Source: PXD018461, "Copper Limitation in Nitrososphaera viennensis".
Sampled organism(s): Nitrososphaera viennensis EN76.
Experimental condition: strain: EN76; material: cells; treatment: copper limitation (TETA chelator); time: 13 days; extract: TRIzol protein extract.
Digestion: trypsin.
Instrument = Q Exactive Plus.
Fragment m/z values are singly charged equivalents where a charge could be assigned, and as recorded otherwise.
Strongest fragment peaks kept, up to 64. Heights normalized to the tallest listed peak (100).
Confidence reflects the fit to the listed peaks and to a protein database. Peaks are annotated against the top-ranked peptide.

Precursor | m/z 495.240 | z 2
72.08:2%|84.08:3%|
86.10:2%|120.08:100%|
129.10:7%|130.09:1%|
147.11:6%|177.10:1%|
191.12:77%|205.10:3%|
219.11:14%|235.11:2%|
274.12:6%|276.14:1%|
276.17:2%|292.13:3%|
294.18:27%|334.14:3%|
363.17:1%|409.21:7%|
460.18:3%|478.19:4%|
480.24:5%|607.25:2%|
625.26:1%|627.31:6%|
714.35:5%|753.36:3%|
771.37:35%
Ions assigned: imm. K-NH3 = 84.08, imm. F = 120.08, y1-H2O = 129.10, y1-NH3 = 130.09, y1 = 147.11, int. FG-CO = 177.10, a2 = 191.12, int. FG = 205.10, b2 = 219.11, int. SF = 235.11, int. FGS-H2O = 274.12, b3 = 276.14, y2-H2O = 276.17, int. FGS = 292.13, y2 = 294.18, int. FAD = 334.14, b4 = 363.17, y3 = 409.21, y4 = 480.24, y5 = 627.31, y6 = 714.35, y7-H2O = 753.36, y7 = 771.37
Interpretation: AFGSFADFK
Chance of being right: 99%
Chemical formula: C48H64N10O13; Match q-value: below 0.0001; From protein: Superoxide dismutase (sodA, A0A060HP82); Position in protein: 118-126; Measured neutral mass: 988.465 Da; Residues whose order the peaks leave open: A1-F2